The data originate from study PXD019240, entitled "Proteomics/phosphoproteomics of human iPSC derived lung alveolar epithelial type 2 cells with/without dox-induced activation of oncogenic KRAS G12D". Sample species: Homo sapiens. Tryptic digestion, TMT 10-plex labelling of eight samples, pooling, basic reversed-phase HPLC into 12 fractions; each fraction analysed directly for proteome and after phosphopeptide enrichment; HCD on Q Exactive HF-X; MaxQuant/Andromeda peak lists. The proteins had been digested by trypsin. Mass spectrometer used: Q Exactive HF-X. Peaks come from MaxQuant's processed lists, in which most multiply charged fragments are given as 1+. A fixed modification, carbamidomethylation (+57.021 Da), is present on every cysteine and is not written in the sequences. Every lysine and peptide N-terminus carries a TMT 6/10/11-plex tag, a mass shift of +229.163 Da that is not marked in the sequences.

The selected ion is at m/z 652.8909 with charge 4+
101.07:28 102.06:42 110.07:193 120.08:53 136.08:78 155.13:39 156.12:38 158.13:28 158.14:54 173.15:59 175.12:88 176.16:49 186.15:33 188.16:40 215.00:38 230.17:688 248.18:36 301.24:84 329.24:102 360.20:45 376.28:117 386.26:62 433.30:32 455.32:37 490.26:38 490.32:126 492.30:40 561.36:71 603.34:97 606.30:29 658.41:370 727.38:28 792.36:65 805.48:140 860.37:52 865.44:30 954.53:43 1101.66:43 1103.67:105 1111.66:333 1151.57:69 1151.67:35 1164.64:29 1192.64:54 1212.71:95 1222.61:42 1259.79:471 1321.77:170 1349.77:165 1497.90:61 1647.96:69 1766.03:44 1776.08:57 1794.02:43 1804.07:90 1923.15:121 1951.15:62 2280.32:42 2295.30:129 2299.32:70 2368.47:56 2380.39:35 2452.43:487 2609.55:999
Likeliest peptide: VYFKDTHPKFPAGGK
How sure: very high, 99%
Mods: only the fixed ones; Chemical formula: C113[13C]16H198N24[15N]4O28; Calculated monoisotopic mass: 2607.5349 Da; Precursor mass error: -0.1 ppm; Bond coverage: 11 of 14; Species: Homo sapiens; Observed mass: 2607.534 Da
Peak annotations:
101.07 28 none
102.06 42 none
110.07 193 imm. H
120.08 53 imm. F
136.08 78 imm. Y
155.13 39 none
156.12 38 none
158.13 28 none
158.14 54 none
173.15 59 none
175.12 88 none
176.16 49 none
186.15 33 none
188.16 40 none
215.00 38 none
230.17 688 intact tag
248.18 36 none
301.24 84 a1
329.24 102 b1
360.20 45 none
376.28 117 y1
386.26 62 none
433.30 32 y2
455.32 37 none
490.26 38 none
490.32 126 y3
492.30 40 b2
561.36 71 y4
603.34 97 none
606.30 29 none
658.41 370 y5
727.38 28 none
792.36 65 none
805.48 140 y6
860.37 52 none
865.44 30 none
954.53 43 none
1101.66 43 none
1103.67 105 none
1111.66 333 b5
1151.57 69 none
1151.67 35 none
1164.64 29 none
1192.64 54 none
1212.71 95 b6
1222.61 42 none
1259.79 471 y8
1321.77 170 a7
1349.77 165 b7
1497.90 61 y10
1647.96 69 none
1766.03 44 none
1776.08 57 a9
1794.02 43 none
1804.07 90 b9
1923.15 121 a10
1951.15 62 b10
2280.32 42 y14
2295.30 129 none
2299.32 70 none
2368.47 56 none
2380.39 35 none
2452.43 487 none
2609.55 999 none